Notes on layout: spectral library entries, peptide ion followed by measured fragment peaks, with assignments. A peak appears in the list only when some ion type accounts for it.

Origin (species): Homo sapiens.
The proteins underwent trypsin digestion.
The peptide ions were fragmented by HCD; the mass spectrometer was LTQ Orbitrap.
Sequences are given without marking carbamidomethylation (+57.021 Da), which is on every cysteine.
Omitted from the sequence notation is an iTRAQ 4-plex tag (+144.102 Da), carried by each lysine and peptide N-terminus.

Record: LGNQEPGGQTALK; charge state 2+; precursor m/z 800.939
127.086	4	int PG-CO
145.109	30	whole tag
155.081	9	int PG
212.103	4	int PGG
230.197	7	a1
258.193	8	b1
274.187	4	y1-NH3
291.214	91	y1
315.214	3	b2
340.163	7	int PGGQ
401.264	9	a3
404.298	61	y2
429.257	52	b3
475.335	33	y3
512.247	3	int PGGQTA
529.321	11	a4
540.290	7	b4-NH3
557.316	55	b4
576.383	22	y4
658.363	24	a5
669.332	12	b5-NH3
686.359	100	b5
704.441	4	y5
761.463	6	y6
791.939	6	precursor-H2O(2+)
792.437	19	precursor-NH3(2+)
818.486	4	y7
915.537	27	y8
Estimated confidence: 90%

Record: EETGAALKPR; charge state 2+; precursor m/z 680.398
145.108	99	whole tag
158.092	44	y1-NH3
175.118	100	y1
246.157	48	a1
272.171	52	y2
274.154	52	b1
403.195	74	b2
486.235	35	b3-H2O
544.813	35	b8(2+)
561.261	32	b4
632.297	33	b5
671.884	47	precursor-NH3(2+)
672.390	52	precursor-NH3(2+) M+1
957.592	38	y8
Estimated confidence: 99%

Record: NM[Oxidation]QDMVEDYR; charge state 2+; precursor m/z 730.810
112.087	2	R-NH3 immonium
136.076	8	Y immonium
145.108	6	whole tag
157.108	3	y1-H2O
158.092	8	y1-NH3
175.119	14	y1
259.154	4	b1
320.171	3	y2-H2O
321.156	17	y2-NH3
338.182	100	y2
342.191	2	b2-CH4SO
406.188	2	b2
453.209	4	y3
470.250	5	b3-CH4SO
534.248	2	b3
585.276	14	b4-CH4SO
649.275	8	b4
681.321	2	y5
698.818	22	precursor-CH4SO(2+)
716.315	4	b5-CH4SO
780.315	2	b5
812.359	7	y6
815.384	2	b6-CH4SO
1059.454	2	b8-CH4SO
Estimated confidence: 99%

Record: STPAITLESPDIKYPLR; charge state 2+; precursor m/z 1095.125
136.075	12	Y immonium
141.102	12	int PA-CO
145.108	17	whole tag
158.092	6	y1-NH3
169.096	13	int PA
175.118	18	y1
211.143	7	int PL
215.139	6	int IT
232.141	12	b1
333.190	12	b2
385.255	21	y3
436.267	7	int KY
473.286	20	a4
483.270	11	b4-H2O
501.279	100	b4
548.318	17	y4
586.371	21	a5
614.366	37	b5
697.401	32	b6-H2O
715.413	13	b6
810.483	7	b7-H2O
933.599	7	y6
1145.668	5	y8
Estimated confidence: 99%